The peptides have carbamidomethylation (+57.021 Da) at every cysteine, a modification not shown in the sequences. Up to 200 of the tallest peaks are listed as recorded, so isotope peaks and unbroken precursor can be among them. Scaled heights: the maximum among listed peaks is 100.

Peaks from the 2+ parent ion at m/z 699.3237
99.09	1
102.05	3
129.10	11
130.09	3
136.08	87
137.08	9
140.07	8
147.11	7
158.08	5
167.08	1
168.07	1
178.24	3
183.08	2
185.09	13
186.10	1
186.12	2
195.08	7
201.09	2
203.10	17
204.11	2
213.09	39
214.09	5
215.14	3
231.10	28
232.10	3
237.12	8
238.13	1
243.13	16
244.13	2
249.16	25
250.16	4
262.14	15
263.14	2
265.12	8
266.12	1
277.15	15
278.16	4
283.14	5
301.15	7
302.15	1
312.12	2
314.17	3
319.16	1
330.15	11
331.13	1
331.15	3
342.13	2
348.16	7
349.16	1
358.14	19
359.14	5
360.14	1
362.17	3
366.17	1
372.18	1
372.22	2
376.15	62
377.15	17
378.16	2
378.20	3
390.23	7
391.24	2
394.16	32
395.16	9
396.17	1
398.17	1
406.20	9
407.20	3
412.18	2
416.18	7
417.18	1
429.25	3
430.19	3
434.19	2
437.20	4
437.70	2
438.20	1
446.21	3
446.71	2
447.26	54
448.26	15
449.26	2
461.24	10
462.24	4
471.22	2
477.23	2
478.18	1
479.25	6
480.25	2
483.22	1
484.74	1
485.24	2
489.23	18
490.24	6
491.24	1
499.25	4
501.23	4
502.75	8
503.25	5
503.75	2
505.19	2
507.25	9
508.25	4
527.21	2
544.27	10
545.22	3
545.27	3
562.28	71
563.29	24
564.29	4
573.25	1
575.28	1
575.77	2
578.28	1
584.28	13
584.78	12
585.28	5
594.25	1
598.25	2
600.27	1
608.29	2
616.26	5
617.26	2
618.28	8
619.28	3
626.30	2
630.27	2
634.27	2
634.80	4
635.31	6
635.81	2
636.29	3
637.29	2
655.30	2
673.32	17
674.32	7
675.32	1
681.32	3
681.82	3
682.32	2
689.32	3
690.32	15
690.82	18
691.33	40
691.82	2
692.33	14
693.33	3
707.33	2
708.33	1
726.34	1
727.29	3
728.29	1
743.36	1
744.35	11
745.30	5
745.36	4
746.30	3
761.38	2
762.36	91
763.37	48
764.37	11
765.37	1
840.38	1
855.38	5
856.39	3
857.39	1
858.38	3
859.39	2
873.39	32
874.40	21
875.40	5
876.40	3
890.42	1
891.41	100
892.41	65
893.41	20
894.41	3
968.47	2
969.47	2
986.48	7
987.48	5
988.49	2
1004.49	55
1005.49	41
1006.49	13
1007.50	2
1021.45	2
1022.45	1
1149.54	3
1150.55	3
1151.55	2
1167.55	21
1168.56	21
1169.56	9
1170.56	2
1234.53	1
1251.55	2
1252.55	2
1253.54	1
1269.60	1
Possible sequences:
1) ETYLEAEN[Deamidated]GKDK	confident, 99%
Mods: deamidation on N8; Formula: C59H92N14O25; Mass error: -2.1 ppm; Cleavages seen: 11 of 11; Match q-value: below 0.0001; Measured neutral mass: 1396.633 Da; Stretches of unproven order: none
Fragment matches: 891.41: y8, 762.36: y7, 136.08: imm(Y), 562.28: y5, 892.41: y8+i, 376.15: b3-H2O, 1004.49: y9, 447.26: y4, 763.37: y7+i, 1005.49: y9+i, 691.33: y6, 213.09: b2-H2O, 873.39: y8-H2O, 394.16: b3, 231.10: b2, 249.16: internal YL-CO, 563.29: y5+i, 1167.55: y10, 1168.56: y10+i, 874.40: y8-H2O+i, 893.41: y8+2i, 690.82: p-H2O^2+i, 489.23: b4-H2O, 203.10: a2, 377.15: b3-H2O+i, 673.32: y6-H2O, 243.13: internal LE, 448.26: y4+i, 277.15: internal YL, 262.14: y2, 690.32: p-H2O^2, 692.33: y6+i, 584.28: y10^2, 1006.49: y9+2i, 584.78: y10^2+i, 764.37: y7+2i, 744.35: y7-H2O, 129.10: y1-H2O, 544.27: y5-H2O, 507.25: b4, 1169.56: y10+2i, 137.08: imm(Y)+i, 406.20: internal YLE, 395.16: b3+i, 618.28: b5-H2O, 237.12: internal TY-CO, 502.75: y9^2, 265.12: internal TY, 986.48: y9-H2O, 416.18: internal N[Deamidated]GKD, 674.32: y6-H2O+i, 301.15: internal N[Deamidated]GK, 390.23: y3, 147.11: y1, 490.24: b4-H2O+i, 635.31: y11^2+i, 479.25: a4, 875.40: y8-H2O+2i, 585.28: y10^2+2i, 214.09: b2-H2O+i, 503.25: y9^2+i, 987.48: y9-H2O+i, 564.29: y5+2i, 250.16: internal YL-CO+i, 745.36: y7-H2O+i, 278.16: internal YL+i, 634.80: y11^2, 508.25: b4+i, 437.20: y8-H2O^2, 314.17: internal LEA, 636.29: b5, 1149.54: y10-H2O, 378.20: internal TYL, 693.33: y6+2i, 894.41: y8+3i, 619.28: b5-H2O+i, 430.19: internal EN[Deamidated]GK, 232.10: b2+i, 429.25: y4-H2O, 689.32: b6-H2O, 102.05: a1, 215.14: internal LE-CO, 130.09: y1-NH3, 407.20: internal YLE+i, 876.40: y8-H2O+3i, 446.21: y8^2, 1150.55: y10-H2O+i, 186.12: internal GK, 437.70: y8-H2O^2+i, 378.16: b3-H2O+2i, 988.49: y9-H2O+2i, 707.33: b6, 477.23: internal YLEA, 372.22: y3-H2O, 480.25: a4+i, 446.71: y8^2+i, 635.81: y11^2+2i, 201.09: internal EA, 263.14: y2+i, 449.26: y4+2i, 637.29: b5+i, 204.11: a2+i, 1252.55: b11+i, 608.29: a5, 503.75: y9^2+2i, 391.24: y3+i, 1251.55: b11, 244.13: y2-H2O, 1151.55: y10-H2O+2i, 183.08: internal EA-H2O, 1170.56: y10+3i, 575.77: y10-H2O^2+i, 1007.50: y9+3i, 675.32: y6-H2O+2i, 302.15: internal N[Deamidated]GK+i, 491.24: b4-H2O+2i, 708.33: b6+i, 266.12: internal TY+i, 396.17: b3+2i, 575.28: y10-H2O^2, 765.37: y7+3i, 238.13: internal TY-CO+i, 417.18: internal N[Deamidated]GKD+i, 1253.54: b11+2i, 366.17: a3, 438.20: y8-H2O^2+2i

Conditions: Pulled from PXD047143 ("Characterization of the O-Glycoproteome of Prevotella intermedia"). This sample is of Prevotella intermedia ATCC 25611 = DSM 20706 origin. Sample conditions: strain: ATCC 25611. Digest: trypsin. MS used: Orbitrap Fusion Lumos.